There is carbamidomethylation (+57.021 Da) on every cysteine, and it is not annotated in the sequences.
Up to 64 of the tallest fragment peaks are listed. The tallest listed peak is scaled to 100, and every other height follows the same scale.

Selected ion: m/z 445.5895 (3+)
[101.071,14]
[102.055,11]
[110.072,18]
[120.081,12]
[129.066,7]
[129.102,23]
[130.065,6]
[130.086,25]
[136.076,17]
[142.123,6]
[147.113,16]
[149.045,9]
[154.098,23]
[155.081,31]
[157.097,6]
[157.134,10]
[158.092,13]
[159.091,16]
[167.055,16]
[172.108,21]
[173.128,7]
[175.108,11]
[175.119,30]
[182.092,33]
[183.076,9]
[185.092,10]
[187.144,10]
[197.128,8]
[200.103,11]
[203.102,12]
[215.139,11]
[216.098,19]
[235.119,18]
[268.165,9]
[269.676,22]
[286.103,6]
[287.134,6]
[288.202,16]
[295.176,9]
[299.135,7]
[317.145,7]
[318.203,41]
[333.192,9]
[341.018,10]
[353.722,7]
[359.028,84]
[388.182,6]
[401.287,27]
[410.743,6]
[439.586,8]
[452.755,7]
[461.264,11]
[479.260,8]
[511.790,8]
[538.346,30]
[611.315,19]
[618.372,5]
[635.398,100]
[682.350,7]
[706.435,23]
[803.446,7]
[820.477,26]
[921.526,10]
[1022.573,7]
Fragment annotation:
- 175.12: y1+
- 288.20: y2+
- 401.29: y3+
- 538.35: y4+
- 269.68: y4++
- 635.40: y5+
- 318.20: y5++
- 706.44: y6+
- 353.72: y6++
- 820.48: y7+
- 410.74: y7++
- 921.53: y8+
- 461.26: y8++
- 1022.57: y9+
- 511.79: y9++
- 200.10: b2+
- 158.09: y1-NH3+
- 618.37: y5-NH3+
- 803.45: y7-NH3+
- 452.76: y8-NH3++
- 182.09: b2-H2O+
- 183.08: b2-NH3+
- 295.18: b3-H2O+
- 611.32: b6-H2O+
- 682.35: b7-H2O+
- 101.07: a1+
- 172.11: a2+
- 439.59: precursor-H2O+++
- 175.11: internal-TT-CO
- 185.09: internal-TT-H2O
- 187.14: internal-IT-CO
- 197.13: internal-IT-H2O
- 203.10: internal-TT
- 215.14: internal-IT
- 216.10: internal-TN
- 235.12: internal-PH
- 287.13: internal-TNA
- 299.14: internal-TTN-H2O
- 317.15: internal-TTN
- 388.18: internal-TTNA
- 110.07: imm. H
Suggested sequence: QAITTNAPHLLR (prob. 99%)
Formula: C58H99N19O17; Calculated monoisotopic mass: 1333.7466 Da; Precursor mass error: +0.0 ppm; Explained intensity: 65%; Bonds covered: 10 of 11; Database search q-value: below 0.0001; Source protein: Eukaryotic translation initiation factor 3E (PTTT1_LOCUS39586, A0A8J9T2K0); Position in protein: 36-47; Order taken from the database: Q1-A2

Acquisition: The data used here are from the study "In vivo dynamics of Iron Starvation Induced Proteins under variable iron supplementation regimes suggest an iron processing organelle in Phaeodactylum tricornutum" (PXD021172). The sample was sourced from Phaeodactylum tricornutum. The sample: material: cells. Protease used: trypsin. Spectra from Q Exactive Plus.